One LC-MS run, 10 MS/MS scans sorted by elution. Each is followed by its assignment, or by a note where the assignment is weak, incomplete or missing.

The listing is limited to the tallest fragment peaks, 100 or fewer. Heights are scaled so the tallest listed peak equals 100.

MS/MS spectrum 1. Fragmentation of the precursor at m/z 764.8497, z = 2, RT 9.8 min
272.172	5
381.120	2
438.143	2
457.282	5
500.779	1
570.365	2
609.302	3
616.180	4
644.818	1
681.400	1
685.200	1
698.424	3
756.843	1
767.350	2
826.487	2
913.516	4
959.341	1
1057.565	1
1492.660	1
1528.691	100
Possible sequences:
* C(pyrocam)PAC(cam)GSSQQLGKPR: medium
Fragment annotation:
y2	272.172
y4	457.282
y9^2	500.779
y5	570.365
y11^2	609.302
b6	616.180
y12^2	644.818
y6-17	681.400
b7-18	685.200
y6	698.424
y7	826.487
y8	913.516
b9	959.341
y10	1057.565
precursor	1528.691

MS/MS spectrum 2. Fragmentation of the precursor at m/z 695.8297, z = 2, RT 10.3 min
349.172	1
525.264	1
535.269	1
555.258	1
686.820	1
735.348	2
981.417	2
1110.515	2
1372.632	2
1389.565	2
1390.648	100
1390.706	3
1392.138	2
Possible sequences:
* (pyro)-EAVKDMAESVSDK: very low
Fragment annotation:
y3	349.172
b5	525.264
y5	535.269
y10^2	555.258
precursor-18^2	686.820
y7	735.348
y9	981.417
precursor	1390.648

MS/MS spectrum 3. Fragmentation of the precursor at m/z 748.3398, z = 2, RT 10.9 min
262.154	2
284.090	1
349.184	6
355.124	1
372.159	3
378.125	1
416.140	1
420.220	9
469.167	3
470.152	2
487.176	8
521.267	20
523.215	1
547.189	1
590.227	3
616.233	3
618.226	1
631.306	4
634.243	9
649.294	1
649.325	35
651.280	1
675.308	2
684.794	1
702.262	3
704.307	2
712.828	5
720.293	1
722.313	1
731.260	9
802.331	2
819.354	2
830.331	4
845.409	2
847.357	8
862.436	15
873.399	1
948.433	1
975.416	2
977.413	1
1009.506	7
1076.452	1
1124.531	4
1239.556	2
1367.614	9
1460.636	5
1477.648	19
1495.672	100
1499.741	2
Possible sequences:
* AGQDDFNVQTASSR: high
Calculated mass: 1494.6699 Da
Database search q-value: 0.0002
Order not shown by the fragments: N7-V8, S13-R14
Fragment annotation:
y2	262.154
y3	349.184
b4-17	355.124
internal GQDD	416.140
y4	420.220
b5-18	469.167
b5-17	470.152
b5	487.176
y5	521.267
b6-18	616.233
b6	634.243
y6	649.325
y12-18^2	675.308
y13-17^2	704.307
y13^2	712.828
b7-17	731.260
b8-17	830.331
y8-17	845.409
b8	847.357
y8	862.436
b9	975.416
y9	1009.506
b10	1076.452
y10	1124.531
y11	1239.556
y12	1367.614
precursor	1495.672

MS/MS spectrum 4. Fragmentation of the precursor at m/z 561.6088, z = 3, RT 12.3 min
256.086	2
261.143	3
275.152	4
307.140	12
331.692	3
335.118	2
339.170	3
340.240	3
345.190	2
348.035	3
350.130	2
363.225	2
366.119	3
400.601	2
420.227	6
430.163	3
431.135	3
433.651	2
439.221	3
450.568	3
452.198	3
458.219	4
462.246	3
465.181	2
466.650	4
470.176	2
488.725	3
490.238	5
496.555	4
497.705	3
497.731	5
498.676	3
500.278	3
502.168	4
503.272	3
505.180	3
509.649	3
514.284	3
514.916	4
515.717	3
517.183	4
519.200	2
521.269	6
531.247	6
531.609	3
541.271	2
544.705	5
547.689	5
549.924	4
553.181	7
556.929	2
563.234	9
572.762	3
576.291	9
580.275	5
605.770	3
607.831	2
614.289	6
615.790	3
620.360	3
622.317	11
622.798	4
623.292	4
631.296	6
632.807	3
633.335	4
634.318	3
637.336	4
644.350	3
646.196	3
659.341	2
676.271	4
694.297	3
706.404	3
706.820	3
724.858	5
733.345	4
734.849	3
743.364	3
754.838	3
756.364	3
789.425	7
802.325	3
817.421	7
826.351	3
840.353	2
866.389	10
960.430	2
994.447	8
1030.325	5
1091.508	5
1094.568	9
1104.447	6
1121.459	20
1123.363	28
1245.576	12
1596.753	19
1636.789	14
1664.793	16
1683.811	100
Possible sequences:
* NT(-h2o)QLHLQDETTIC(cam)K: fairly high
Calculated mass: 1681.8094 Da
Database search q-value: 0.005
Order not shown by the fragments: N1-T2, Q3-L4, D8-E9, C13-K14
Fragment annotation:
y4^2	261.143
y2	307.140
b6^2	345.190
y3	420.227
b4	439.221
b8-17^2	458.219
internal T(-h2o)QLH	462.246
y8-18^2	488.725
y8^2	497.731
y4-18	503.272
y4	521.269
b9^2	531.247
b10-18^2	572.762
b5	576.291
y10-17^2	614.289
y5	622.317
y10^2	622.798
b11-18^2	623.292
y6-18	733.345
y12-17^2	734.849
y12^2	743.364
b7	817.421
y7	866.389
y8	994.447
b11-18	1245.576

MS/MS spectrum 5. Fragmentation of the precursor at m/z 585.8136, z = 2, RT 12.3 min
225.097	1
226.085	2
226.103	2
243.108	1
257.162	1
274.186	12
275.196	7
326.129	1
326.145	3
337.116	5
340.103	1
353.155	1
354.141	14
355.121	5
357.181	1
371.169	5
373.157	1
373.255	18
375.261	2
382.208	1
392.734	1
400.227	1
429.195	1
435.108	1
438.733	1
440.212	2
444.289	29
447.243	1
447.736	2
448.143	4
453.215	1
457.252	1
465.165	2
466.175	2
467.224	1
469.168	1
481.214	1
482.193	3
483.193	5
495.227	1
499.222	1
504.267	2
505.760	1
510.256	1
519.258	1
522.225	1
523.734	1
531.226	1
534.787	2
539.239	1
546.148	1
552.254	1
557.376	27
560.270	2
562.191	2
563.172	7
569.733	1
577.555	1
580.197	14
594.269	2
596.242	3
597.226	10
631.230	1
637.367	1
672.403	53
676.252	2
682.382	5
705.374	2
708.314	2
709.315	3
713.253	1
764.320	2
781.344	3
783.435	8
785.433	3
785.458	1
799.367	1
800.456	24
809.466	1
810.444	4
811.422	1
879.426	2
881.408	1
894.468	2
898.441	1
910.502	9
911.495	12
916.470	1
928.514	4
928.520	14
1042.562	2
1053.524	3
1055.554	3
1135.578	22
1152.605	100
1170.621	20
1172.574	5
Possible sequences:
* QNQQDLAVVR: high
Calculated mass: 1169.6153 Da
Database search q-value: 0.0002
Order not shown by the fragments: V9-R10
Fragment annotation:
b2-18	225.097
b2	243.108
y2-17	257.162
y2	274.186
b3-18	353.155
b3-17	354.141
b3	371.169
y3	373.255
y4	444.289
b4-18	481.214
b4	499.222
y5	557.376
b5-18	596.242
b5-17	597.226
y6	672.403
b7-17	781.344
y7-17	783.435
y7	800.456
b8-18	879.426
y8-18	910.502
y8-17	911.495
y8	928.520
y9	1042.562
precursor	1170.621

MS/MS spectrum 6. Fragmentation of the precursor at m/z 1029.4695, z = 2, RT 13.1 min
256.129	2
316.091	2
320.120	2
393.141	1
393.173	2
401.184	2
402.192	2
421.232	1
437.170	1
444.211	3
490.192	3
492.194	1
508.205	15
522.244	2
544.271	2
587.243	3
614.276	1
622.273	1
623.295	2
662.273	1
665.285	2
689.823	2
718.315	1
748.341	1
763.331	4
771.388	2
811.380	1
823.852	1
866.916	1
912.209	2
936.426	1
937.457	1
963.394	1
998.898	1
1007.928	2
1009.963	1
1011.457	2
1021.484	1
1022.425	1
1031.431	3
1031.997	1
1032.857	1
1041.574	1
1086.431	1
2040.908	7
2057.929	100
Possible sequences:
* STTM(ox)APGTAEGTTTITQDMK: fairly high
Calculated mass: 2056.9293 Da
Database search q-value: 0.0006
Order not shown by the fragments: S1-M4, P6-G7, A9-E10, G11-T12, T13-I15, T16-Q17, D18-K20
Fragment annotation:
y3	393.173
b4	437.170
b5-18	490.192
b5	508.205
b6-18	587.243
y5	622.273
b7	662.273
y13-18^2	689.823
b8	763.331
y16^2	811.380
y8	937.457
b10	963.394
y9-17	1021.484

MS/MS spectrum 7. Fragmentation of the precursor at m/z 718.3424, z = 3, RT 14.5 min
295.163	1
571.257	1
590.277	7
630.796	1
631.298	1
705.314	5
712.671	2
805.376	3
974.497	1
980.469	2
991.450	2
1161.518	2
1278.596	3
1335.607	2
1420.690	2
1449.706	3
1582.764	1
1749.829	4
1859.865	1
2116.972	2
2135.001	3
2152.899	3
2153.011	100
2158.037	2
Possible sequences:
* GHVNYPHWSTVGLN(deam)GGGGGTGK: fairly high
Calculated mass: 2152.0086 Da
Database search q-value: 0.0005
Order not shown by the fragments: G1-V3, N4-Y5, P6-H7, S9-T10, N14-K22
Fragment annotation:
b5	571.257
b10^2	590.277
b11-18^2	630.796
b11-17^2	631.298
y9	705.314
precursor-17^3	712.671
b7	805.376
y12	974.497
b8	991.450
b10-18	1161.518
b11	1278.596
b12	1335.607
y17	1582.764
y19	1859.865
precursor	2153.011

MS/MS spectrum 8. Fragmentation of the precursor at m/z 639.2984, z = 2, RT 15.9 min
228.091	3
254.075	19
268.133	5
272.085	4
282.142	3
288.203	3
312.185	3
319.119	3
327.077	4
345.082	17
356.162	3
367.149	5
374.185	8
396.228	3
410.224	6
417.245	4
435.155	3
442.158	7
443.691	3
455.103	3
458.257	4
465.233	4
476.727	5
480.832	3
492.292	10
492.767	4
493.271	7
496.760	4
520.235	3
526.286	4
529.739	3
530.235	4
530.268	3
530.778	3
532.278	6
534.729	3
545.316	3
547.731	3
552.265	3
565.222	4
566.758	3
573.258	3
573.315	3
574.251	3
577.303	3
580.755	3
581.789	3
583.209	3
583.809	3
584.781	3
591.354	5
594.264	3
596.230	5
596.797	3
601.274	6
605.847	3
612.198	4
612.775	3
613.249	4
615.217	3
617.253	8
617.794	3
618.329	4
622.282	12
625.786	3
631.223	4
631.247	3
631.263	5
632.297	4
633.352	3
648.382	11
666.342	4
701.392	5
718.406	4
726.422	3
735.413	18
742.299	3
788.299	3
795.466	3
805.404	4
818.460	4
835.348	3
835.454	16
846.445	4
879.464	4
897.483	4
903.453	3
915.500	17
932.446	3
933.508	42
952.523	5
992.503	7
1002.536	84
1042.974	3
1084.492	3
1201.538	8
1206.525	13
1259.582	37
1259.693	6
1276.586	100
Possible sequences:
* DC(cam)SPT(-h2o)SGVGFIR: low
* DC(cam)S(-h2o)PTSGVGFIR: very low
Fragment annotation under the best match:
y2	288.203
b3-18	345.082
y9^2	458.257
y4	492.292
y10-18^2	492.767
y11^2	581.789
y5	591.354
b6-18	612.198
y6	648.382
y7	735.413
y8	818.460
y9-18	897.483
y9	915.500
y10	1002.536

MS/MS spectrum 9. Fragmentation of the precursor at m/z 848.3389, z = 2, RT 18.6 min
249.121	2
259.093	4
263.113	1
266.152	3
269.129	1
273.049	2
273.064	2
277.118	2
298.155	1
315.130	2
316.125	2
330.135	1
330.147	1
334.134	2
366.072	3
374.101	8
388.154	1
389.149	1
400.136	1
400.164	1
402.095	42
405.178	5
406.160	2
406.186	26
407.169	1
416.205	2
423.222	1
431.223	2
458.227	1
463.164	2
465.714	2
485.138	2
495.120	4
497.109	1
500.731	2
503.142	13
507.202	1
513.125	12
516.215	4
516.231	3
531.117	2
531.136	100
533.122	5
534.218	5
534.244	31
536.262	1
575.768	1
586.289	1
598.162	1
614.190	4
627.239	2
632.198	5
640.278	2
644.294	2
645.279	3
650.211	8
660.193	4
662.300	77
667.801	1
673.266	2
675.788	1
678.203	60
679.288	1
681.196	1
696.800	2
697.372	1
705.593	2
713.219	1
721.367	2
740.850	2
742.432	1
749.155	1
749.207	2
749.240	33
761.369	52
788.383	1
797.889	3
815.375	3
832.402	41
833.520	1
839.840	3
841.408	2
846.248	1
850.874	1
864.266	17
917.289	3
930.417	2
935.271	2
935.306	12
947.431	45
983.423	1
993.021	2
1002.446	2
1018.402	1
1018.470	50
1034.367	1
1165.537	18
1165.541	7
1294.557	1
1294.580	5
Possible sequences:
* C(pyrocam)EEEFADAVQQC(cam)AR: medium
Fragment annotation:
internal EF-28	249.121
internal EE	259.093
b2	273.049
internal EF	277.118
a3	374.101
b3	402.095
internal EEF	406.160
y3	406.186
y9-18^2	500.731
a4	503.142
b4-18	513.125
y4-18	516.231
b4	531.136
y4	534.244
y5-17	645.279
a5	650.211
b5-18	660.193
y5	662.300
b5	678.203
b6	749.240
y6	761.369
y7-17	815.375
y7	832.402
b7-18	846.248
b7	864.266
b8-18	917.289
y8-17	930.417
b8	935.306
y8	947.431
y9	1018.470
b9	1034.367
y10	1165.541
y11	1294.580

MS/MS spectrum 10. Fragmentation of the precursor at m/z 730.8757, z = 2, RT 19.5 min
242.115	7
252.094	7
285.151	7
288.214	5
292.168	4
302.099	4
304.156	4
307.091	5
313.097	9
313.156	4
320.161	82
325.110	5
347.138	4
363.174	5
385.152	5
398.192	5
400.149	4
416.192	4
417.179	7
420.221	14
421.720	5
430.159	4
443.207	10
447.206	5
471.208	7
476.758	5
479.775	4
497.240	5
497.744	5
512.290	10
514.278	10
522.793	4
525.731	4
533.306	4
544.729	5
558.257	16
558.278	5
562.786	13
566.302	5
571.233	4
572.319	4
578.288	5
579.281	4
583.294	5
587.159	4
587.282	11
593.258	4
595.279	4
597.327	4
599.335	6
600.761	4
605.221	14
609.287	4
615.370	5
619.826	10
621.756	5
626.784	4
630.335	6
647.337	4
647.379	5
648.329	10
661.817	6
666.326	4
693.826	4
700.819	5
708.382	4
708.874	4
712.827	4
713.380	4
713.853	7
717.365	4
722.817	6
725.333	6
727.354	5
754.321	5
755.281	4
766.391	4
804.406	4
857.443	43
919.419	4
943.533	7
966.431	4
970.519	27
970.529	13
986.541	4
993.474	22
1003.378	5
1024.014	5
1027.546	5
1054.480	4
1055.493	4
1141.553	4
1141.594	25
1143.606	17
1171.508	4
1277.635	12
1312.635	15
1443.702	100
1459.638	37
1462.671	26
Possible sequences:
* RGETNVSLLGNPGF: high
Calculated mass: 1459.7419 Da
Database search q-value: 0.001
Order not shown by the fragments: R1-N5, V6-L8
Fragment annotation:
y3	320.161
y4-18	416.192
y4-17	417.179
b8-18^2	420.221
b9-18^2	476.758
b10^2	514.278
b5	558.257
b11-17^2	562.786
y6-17	587.282
b12^2	619.826
b13^2	648.329
b8	857.443
b9	970.529
b10	1027.546
b11	1141.594

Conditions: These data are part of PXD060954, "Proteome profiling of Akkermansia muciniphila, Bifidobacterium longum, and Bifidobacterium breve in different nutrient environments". Species of origin: Akkermansia muciniphila ATCC BAA-835. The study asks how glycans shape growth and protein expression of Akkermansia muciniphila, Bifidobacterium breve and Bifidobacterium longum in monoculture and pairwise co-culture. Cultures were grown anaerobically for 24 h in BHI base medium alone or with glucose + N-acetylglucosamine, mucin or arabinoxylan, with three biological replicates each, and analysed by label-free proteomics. Sample conditions: strain: ATCC BAA-835; treatment: monoculture; medium: BHI base medium; material: cell pellet; time: 24 h. The proteins had been digested by trypsin. Source instrument: timsTOF Pro.